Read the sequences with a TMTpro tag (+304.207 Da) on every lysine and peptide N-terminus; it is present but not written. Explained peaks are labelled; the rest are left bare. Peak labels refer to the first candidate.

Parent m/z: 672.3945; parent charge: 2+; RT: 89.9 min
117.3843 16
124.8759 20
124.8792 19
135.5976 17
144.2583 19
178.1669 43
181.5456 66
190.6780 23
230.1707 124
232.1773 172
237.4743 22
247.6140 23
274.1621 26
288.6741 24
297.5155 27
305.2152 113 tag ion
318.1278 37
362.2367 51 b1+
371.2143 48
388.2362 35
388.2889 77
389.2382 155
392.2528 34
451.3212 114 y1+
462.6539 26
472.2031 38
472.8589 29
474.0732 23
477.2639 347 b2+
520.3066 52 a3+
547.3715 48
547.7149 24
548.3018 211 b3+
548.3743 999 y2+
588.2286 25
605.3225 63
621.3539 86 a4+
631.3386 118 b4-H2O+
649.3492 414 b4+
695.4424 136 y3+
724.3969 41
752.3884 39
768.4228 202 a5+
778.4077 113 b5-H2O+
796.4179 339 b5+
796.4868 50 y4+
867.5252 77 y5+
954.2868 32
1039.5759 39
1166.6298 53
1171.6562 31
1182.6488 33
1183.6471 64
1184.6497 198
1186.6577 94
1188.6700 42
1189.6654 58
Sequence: GDATFPK
Certainty: confident
Molecular formula: C49[13C]14H100N10[15N]4O17 | Monoisotopic mass: 1342.7742 Da | Error: +0.2 ppm | Cleavages seen: 6 of 6 | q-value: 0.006 | Neutral mass: 1342.774 Da | Peptide ends: one end was not made by the enzyme

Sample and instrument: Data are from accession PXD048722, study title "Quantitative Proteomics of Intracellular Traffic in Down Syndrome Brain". The sample was prepared from Mus musculus. The sample: strain: Ts65Dn x B6C3F1 offspring; material: cerebral cortex synaptic fraction; extract: Triton-insoluble synaptic fraction. The proteins were cleaved with trypsin. Acquisition instrument: Orbitrap Fusion.